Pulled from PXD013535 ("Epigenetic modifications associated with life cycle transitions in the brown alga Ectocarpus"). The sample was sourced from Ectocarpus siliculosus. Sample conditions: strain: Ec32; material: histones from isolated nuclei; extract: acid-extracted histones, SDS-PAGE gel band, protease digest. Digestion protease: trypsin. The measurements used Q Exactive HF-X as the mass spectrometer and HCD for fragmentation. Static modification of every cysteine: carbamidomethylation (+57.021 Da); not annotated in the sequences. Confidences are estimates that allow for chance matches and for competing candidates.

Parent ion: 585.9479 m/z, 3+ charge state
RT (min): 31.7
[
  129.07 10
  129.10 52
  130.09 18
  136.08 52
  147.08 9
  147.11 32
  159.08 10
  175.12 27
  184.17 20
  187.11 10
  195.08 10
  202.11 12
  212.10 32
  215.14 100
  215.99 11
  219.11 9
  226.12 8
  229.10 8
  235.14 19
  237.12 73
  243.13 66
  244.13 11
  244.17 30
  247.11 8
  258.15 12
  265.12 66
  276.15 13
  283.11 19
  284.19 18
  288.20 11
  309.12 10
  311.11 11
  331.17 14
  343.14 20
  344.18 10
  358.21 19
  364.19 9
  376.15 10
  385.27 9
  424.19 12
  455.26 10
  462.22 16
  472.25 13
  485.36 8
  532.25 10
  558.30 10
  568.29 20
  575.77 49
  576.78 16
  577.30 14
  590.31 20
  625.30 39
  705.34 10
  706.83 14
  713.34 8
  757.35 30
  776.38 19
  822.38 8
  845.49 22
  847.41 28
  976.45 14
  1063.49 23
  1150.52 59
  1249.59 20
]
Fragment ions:
- 147.11: y1 +K
- 276.15: y2 +E
- 462.22: y4 +GE
- 590.31: y5 +K
- 705.34: y6 +D
- 776.38: y7 +A
- 847.41: y8 +A
- 976.45: y9 +E
- 1063.49: y10 +S
- 532.25: y10^2+
- 1150.52: y11 +S
- 575.77: y11^2+
- 1249.59: y12 +V
- 625.30: y12^2+
- 706.83: y13^2+ +Y
- 757.35: y14^2+ +T
- 243.13: b2 +LE
- 344.18: b3 +T
- 129.10: y1-H2O
- 130.09: y1-NH3
- 258.15: y2-H2O
- 215.14: a2
- 187.11: int(VS)
- 237.12: int(TY-CO)
- 247.11: int(TY-H2O)
- 265.12: int(TY)
- 364.19: int(TYV)
- 136.08: Y immonium
Top hit: LETYVSSEAADKGEEK (almost certain)
PTMs: none
Calculated mass: 1754.8210 Da
Precursor error: +0.5 ppm
Taxon: Ectocarpus siliculosus